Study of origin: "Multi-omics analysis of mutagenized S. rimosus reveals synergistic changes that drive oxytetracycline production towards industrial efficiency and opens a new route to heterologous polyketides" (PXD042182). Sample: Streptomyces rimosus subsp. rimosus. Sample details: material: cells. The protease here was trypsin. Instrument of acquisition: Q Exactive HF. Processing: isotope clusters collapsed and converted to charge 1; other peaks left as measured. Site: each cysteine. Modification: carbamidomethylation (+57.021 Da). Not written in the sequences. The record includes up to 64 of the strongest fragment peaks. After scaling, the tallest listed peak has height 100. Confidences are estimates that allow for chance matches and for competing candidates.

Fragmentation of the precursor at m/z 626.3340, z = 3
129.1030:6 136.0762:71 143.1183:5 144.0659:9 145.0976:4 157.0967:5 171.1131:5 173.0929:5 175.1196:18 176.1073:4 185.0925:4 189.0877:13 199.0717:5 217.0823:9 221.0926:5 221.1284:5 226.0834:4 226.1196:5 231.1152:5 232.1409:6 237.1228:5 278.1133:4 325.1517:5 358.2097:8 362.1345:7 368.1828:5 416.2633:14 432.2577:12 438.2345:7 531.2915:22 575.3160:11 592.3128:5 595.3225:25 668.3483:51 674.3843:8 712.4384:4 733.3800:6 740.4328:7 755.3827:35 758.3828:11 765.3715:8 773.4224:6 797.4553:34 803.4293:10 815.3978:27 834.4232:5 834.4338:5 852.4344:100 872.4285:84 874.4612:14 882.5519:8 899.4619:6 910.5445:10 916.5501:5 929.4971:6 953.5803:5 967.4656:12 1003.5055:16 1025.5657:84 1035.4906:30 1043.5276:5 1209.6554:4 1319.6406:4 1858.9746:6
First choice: LLRDELGLDPSHDLQR
ID confidence: firm
Lower-ranked matches: none found
Theoretical neutral mass: 1875.9803 Da; Error: -0.1 ppm; Explained intensity: 45%; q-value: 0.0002; Species: Streptomyces rimosus; Order not shown by the fragments: L1-L6, L14-Q15
Fragment matches:
129.1030 6 unknown
136.0762 71 unknown
143.1183 5 internal LG-CO
144.0659 9 unknown
145.0976 4 unknown
157.0967 5 internal PS-CO
171.1131 5 internal LG
173.0929 5 unknown
175.1196 18 y1
176.1073 4 unknown
185.0925 4 internal PS
189.0877 13 unknown
199.0717 5 unknown
217.0823 9 unknown
221.0926 5 unknown
221.1284 5 unknown
226.0834 4 unknown
226.1196 5 unknown
231.1152 5 unknown
232.1409 6 unknown
237.1228 5 unknown
278.1133 4 unknown
325.1517 5 unknown
358.2097 8 unknown
362.1345 7 unknown
368.1828 5 unknown
416.2633 14 y3
432.2577 12 unknown
438.2345 7 unknown
531.2915 22 y4
575.3160 11 unknown
592.3128 5 unknown
595.3225 25 unknown
668.3483 51 y5
674.3843 8 unknown
712.4384 4 a6
733.3800 6 unknown
740.4328 7 b6
755.3827 35 y6
758.3828 11 unknown
765.3715 8 unknown
773.4224 6 unknown
797.4553 34 b7
803.4293 10 unknown
815.3978 27 unknown
834.4232 5 y7-H2O
834.4338 5 unknown
852.4344 100 y7
872.4285 84 unknown
874.4612 14 unknown
882.5519 8 unknown
899.4619 6 unknown
910.5445 10 b8
916.5501 5 unknown
929.4971 6 unknown
953.5803 5 unknown
967.4656 12 y8
1003.5055 16 unknown
1025.5657 84 b9
1035.4906 30 unknown
1043.5276 5 unknown
1209.6554 4 b11
1319.6406 4 unknown
1858.9746 6 unknown